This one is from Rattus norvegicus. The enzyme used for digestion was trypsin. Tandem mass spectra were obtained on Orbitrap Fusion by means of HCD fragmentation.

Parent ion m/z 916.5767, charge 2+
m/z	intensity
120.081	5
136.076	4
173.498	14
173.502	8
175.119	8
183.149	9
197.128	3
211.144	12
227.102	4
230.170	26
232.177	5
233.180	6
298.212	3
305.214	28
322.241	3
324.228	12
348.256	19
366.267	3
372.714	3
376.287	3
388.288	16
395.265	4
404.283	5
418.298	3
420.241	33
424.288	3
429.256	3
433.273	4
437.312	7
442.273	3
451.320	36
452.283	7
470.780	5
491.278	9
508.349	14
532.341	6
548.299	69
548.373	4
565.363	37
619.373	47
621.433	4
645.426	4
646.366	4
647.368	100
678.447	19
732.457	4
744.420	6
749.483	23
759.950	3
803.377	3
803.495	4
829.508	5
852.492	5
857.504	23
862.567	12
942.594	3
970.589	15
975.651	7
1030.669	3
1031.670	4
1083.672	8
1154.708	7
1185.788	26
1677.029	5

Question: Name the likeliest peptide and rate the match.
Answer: (+304.21)-DAGVPIILAINK(+304.21)
ID confidence: near certain

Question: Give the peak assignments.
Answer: y1 at 451.320, y2 at 565.363, y3 at 678.447, y4 at 749.483, y5 at 862.567, y6 at 975.651, y8 at 1185.788, b1 at 420.241, b2 at 491.278, b3 at 548.299, b4 at 647.368, b5 at 744.420, b6 at 857.504, b7 at 970.589, b8 at 1083.672, b9 at 1154.708, y4-NH3 at 732.457, a4 at 619.373, a6 at 829.508, a7 at 942.594, int. PI-CO at 183.149, int. VP at 197.128, int. PI at 211.144, int. ILA at 298.212, int. PII at 324.228, int. PIIL at 437.312, int. PIILA at 508.349, int. PIILAI at 621.433, intact tag at 305.214

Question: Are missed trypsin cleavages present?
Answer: No.

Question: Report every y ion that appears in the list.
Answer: y1, y2, y3, y4, y5, y6 and y8.

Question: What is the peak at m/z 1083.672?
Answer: Peak at m/z 1083.672, assigned b8: the first 8 residues (DAGVPIIL), charge 1+.

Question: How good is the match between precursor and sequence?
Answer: The mass error is -2.2 ppm, as the calculated m/z is 916.5787.